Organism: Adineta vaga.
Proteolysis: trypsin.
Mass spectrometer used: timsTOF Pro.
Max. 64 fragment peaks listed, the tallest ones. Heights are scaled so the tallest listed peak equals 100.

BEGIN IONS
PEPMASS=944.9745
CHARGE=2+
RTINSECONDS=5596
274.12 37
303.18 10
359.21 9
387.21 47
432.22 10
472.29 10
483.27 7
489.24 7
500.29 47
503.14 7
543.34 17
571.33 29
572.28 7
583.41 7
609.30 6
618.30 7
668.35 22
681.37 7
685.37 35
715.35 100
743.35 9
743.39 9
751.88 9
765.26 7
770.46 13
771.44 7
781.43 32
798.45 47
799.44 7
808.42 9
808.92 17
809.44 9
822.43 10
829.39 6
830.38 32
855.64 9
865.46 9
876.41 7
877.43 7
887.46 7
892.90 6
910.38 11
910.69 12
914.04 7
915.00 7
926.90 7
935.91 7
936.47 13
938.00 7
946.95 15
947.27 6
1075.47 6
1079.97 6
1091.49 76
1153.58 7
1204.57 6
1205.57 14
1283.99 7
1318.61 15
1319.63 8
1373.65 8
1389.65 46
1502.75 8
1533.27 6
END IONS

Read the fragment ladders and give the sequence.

The precursor ion at m/z 944.9745 carries charge 2+, so its neutral mass is 1887.934 Da.

y series (read from the C-terminus; start 19.018, water plus a proton):
y2 303.18: +284.16 = a gap that may be Q + R (this step gives no order)
y3 432.22: +129.04 = E
y4 618.30: +186.08 = W
y5 715.35: +97.05 = P
y6 830.38: +115.03 = D
y8 1091.49: +261.11 = a gap that may be F + N (this step gives no order)
y9 1204.57: +113.08 = L/I
y10 1318.61: +114.04 = N
y11 1389.65: +71.04 = A
y12 1502.75: +113.10 = L/I
The whole peptide (MH+) lies 386.19 above the last y ion, matching a stretch that the mass alone does not identify

Stepping through the b ions from the N-terminus, beginning from a proton (1.007):
b2 274.12: +273.11 = a gap that may be C(+57.02) + L/I, or S + W (this step gives no order)
b3 387.21: +113.09 = L/I
b4 500.29: +113.08 = L/I
b5 571.33: +71.04 = A
b6 685.37: +114.04 = N
b7 798.45: +113.08 = L/I

Sequence with mass gaps: <273.11>LLANL<261.11>DPWE<284.16>. L = Leu or Ile.

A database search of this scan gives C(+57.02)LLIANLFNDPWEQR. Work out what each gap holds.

273.11: C(+57.02)L, 273.115 by calculation
261.11: FN, 261.111 by calculation
284.16: QR, 284.160 by calculation
Whole peptide: calculated 1887.930 Da, measured 1887.934.

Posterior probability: 99%
Fragment assignments: 715.35 (y5+); 1091.49 (y8+); 798.45 (b7+); 387.21 (b3+); 500.29 (b4+); 1389.65 (y11+); 274.12 (b2+); 685.37 (b6+); 781.43 (b7-NH3+); 830.38 (y6+); 571.33 (b5+); 668.35 (b6-NH3+); 808.92 (y13++ iso1); 1318.61 (y10+); 936.47 (p-NH3++); 770.46 (a7+); 432.22 (y3+); 303.18 (y2+); 751.88 (y12++); 359.21 (a3+); 808.42 (y13++); 743.35 (y12-NH3++); 1502.75 (y12+); 618.30 (y4+); 1204.57 (y9+)